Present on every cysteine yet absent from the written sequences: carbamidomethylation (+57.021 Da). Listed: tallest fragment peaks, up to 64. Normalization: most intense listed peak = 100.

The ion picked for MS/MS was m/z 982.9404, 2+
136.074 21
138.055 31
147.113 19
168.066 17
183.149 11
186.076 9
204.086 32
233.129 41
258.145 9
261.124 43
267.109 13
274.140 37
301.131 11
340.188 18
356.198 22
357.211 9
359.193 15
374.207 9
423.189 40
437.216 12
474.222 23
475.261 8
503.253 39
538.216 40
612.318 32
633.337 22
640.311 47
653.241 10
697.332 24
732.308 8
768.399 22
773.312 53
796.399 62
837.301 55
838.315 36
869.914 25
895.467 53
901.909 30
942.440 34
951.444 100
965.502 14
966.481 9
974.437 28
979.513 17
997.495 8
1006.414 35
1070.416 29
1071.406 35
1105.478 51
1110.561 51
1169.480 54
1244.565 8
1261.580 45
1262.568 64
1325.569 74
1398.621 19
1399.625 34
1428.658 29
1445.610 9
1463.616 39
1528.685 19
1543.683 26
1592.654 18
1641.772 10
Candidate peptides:
1. YPIEHGVVTNW[Oxidation]DDM[Oxidation]EK, probability 0.90
PTMs: oxidation on W11 and oxidation on M14; Formula: C86H125N21O30S; Share of listed intensity explained: 53%; Protein: Actin (SMACR_04416, A0A8S8ZT67); Location: 69-84; Neutral mass: 1963.866 Da; Order not shown by the fragments: Y1-P2, T9-N10, M14-E15
Labelled peaks: 147.113 [y1]; 423.189 [y3]; 538.216 [y4]; 653.241 [y5]; 1070.416 [y8]; 1169.480 [y9]; 1325.569 [y11]; 261.124 [b2]; 374.207 [b3]; 503.253 [b4]; 640.311 [b5]; 697.332 [b6]; 796.399 [b7]; 895.467 [b8]; 1110.561 [b10]; 258.145 [y2-H2O]; 359.193 [y3-CH4SO]; 474.222 [y4-CH4SO]; 837.301 [y6-H2O]; 1006.414 [y8-CH4SO]; 1105.478 [y9-CH4SO]; 1398.621 [y12-CH4SO]; 1445.610 [y12-NH3]; 356.198 [b3-H2O]; 233.129 [a2]; 612.318 [a5]; 267.109 [internal EH]; 340.188 [internal PIE]; 357.211 [internal GVVT]; 437.216 [internal IEHG]; 633.337 [internal PIEHGV]; 136.074 [immonium Y]

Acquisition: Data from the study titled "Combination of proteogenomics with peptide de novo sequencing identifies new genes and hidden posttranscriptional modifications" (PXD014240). Origin (species): Sordaria macrospora. Conditions of this sample: strain: R19027 (wild type); genotype: wild type; genome: PRJNA391581; material: mycelium; time: 7 days; medium: BMM liquid medium; method: trypsin digestion, pH 8. Protease for the digest: trypsin.